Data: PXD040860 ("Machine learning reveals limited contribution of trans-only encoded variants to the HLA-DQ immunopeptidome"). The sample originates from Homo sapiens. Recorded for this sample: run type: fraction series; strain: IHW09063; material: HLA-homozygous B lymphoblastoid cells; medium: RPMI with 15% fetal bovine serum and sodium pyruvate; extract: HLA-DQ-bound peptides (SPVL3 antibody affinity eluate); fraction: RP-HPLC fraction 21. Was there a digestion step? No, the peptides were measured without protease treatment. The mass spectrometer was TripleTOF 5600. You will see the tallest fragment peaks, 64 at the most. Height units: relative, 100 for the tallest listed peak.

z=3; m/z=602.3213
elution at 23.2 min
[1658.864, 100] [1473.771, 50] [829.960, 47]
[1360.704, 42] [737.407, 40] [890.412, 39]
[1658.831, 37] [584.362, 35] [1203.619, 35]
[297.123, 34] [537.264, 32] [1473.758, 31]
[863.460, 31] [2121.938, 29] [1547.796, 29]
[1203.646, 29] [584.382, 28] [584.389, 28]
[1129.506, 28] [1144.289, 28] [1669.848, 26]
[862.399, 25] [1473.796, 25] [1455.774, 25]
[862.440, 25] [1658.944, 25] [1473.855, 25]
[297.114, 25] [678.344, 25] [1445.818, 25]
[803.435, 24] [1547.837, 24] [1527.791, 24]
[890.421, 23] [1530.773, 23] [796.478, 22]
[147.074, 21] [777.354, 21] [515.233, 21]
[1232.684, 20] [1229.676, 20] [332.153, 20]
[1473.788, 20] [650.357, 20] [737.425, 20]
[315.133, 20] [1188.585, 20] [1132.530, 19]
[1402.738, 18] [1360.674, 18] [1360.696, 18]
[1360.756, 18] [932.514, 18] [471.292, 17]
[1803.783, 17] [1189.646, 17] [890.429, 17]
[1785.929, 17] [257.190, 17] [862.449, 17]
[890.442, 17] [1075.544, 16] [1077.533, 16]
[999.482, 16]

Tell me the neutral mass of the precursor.
1803.942 Da, from (m/z − 1.00728) × 3.

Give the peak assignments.
1658.86 = b(14)+ | 829.96 = b(14)++ | 1360.70 = b(11)+ | 737.41 = b(12)++ | 1658.83 = y(15)-H2O+ | 584.38 = b(5)+ | 1455.77 = b(12)-H2O+ | 1530.77 = b(13)+ | 796.48 = b(7)+ | 147.07 = y(2)+ | 1229.68 = b(10)+ | 332.15 = y(4)+ | 1473.79 = b(12)+ | 315.13 = y(4)-NH3+ | 471.29 = b(4)+

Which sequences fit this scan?
* KQTIIPDYRNMIGQGA, 99%

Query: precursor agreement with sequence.
Error +6.6 ppm vs. calculated m/z 602.3173.

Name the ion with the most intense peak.
At m/z 1658.864 the ion is b(14)+, which denotes the first 14 residues (KQTIIPDYRNMIGQ), charge 1+.

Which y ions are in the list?
y2 and y4.

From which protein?
Immunoglobulin heavy constant gamma 1 (IGHG1, P01857), residues 384 to 399; it is shared, with other genes numbering 1.